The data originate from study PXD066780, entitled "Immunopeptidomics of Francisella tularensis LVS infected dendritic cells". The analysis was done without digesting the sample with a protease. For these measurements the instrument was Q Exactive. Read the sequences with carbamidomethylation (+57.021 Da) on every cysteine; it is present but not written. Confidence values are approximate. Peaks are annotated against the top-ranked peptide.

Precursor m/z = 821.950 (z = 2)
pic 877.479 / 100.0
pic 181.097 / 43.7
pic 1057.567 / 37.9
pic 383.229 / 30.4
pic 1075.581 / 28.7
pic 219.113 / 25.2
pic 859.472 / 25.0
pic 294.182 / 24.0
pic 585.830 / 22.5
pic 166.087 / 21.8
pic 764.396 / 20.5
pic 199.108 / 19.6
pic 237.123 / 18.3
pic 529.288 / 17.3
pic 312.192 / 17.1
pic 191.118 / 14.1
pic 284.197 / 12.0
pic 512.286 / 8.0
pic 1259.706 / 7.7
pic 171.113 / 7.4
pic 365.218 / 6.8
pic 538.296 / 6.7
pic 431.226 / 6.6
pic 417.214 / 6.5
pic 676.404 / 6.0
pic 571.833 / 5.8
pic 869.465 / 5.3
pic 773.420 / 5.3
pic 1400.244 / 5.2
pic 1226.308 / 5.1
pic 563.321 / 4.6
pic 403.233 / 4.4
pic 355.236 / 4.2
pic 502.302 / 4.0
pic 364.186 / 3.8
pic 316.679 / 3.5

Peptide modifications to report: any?
No reportable modification.

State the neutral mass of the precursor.
The calculation (m/z − 1.00728) × 2 returns 1641.885 Da.

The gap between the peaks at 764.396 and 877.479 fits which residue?
Gap of 113.083 observed, consistent with residue mass 113.084 for leucine or isoleucine (L/I).

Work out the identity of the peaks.
166.087  y1 +F
237.123  y2 +A
431.226  b4
764.396  b7 +VYA
877.479  b8 +L
1075.581  b10 +PT
538.296  b10²⁺
1259.706  b12 +IA
219.113  y2-H2O
512.286  b5-H2O
859.472  b8-H2O
1057.567  b10-H2O
529.288  b10-H2O²⁺
585.830  b11-H2O²⁺
403.233  a4
171.113  internal-PT-CO
181.097  internal-PT-H2O
199.108  internal-PT
294.182  internal-LPT-H2O
312.192  internal-LPT
364.186  internal-TVY
383.229  internal-ALPT

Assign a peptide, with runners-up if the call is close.
NSKTVYALPTIAFAF 99%

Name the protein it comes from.
Sodium-coupled neutral amino acid symporter 1 (Slc38a1, Q8K2P7, Mus musculus), residues 270 to 284.

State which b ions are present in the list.
b4, b7, b8, b10 and b12.

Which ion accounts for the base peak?
It is b8 at m/z 877.479: the first 8 residues (NSKTVYAL), charge 1+.

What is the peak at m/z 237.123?
That's y2 at m/z 237.123, in other words the last 2 residues (AF), charge 1+.